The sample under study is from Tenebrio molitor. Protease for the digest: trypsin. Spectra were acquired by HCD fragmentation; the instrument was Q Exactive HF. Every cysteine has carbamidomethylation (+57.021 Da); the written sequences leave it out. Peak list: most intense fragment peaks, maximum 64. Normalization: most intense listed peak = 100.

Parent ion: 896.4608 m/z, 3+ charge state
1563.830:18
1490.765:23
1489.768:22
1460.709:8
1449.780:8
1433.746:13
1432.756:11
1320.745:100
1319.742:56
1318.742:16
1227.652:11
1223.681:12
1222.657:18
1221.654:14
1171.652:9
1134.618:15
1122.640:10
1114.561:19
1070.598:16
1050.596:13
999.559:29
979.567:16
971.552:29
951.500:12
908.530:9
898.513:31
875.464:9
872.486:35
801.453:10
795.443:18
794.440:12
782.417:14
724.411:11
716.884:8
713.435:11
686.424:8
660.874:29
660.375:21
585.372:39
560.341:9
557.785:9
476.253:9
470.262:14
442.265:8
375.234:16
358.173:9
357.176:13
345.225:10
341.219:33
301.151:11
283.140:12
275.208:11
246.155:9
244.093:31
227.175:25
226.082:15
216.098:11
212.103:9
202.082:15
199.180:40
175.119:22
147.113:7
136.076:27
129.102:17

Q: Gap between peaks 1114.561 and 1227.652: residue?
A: That is a gap of 113.091, so it matches leucine or isoleucine (L/I) (residue mass 113.084).

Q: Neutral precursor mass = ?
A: 2686.361 Da, from (m/z − 1.00728) × 3.

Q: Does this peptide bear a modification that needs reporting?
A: None.

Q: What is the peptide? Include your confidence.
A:
1) QIVRPGDNAYIECTATGQQPISIR - near certain

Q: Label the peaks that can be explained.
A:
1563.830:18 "?"
1490.765:23 "?"
1489.768:22 "?"
1460.709:8 "y13"
1449.780:8 "?"
1433.746:13 "?"
1432.756:11 "?"
1320.745:100 "?"
1319.742:56 "?"
1318.742:16 "?"
1227.652:11 "b11"
1223.681:12 "?"
1222.657:18 "?"
1221.654:14 "?"
1171.652:9 "y11"
1134.618:15 "?"
1122.640:10 "?"
1114.561:19 "b10"
1070.598:16 "y10"
1050.596:13 "?"
999.559:29 "y9"
979.567:16 "?"
971.552:29 "?"
951.500:12 "b9"
908.530:9 "?"
898.513:31 "y8"
875.464:9 "?"
872.486:35 "?"
801.453:10 "?"
795.443:18 "?"
794.440:12 "?"
782.417:14 "?"
724.411:11 "?"
716.884:8 "?"
713.435:11 "y6"
686.424:8 "?"
660.874:29 "?"
660.375:21 "?"
585.372:39 "y5"
560.341:9 "?"
557.785:9 "b10++"
476.253:9 "b9++"
470.262:14 "?"
442.265:8 "?"
375.234:16 "y3"
358.173:9 "internal ATGQ"
357.176:13 "?"
345.225:10 "?"
341.219:33 "b3"
301.151:11 "?"
283.140:12 "?"
275.208:11 "?"
246.155:9 "?"
244.093:31 "?"
227.175:25 "?"
226.082:15 "?"
216.098:11 "?"
212.103:9 "?"
202.082:15 "?"
199.180:40 "?"
175.119:22 "y1"
147.113:7 "?"
136.076:27 "imm Y"
129.102:17 "?"

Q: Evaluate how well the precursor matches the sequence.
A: Calculated m/z: 896.4572; error: +4.0 ppm.

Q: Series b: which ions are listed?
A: b3, b9, b10 and b11.

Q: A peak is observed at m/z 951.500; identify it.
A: m/z 951.500 corresponds to b9, i.e. the first 9 residues (QIVRPGDNA), charge 1+.

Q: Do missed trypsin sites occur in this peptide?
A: None.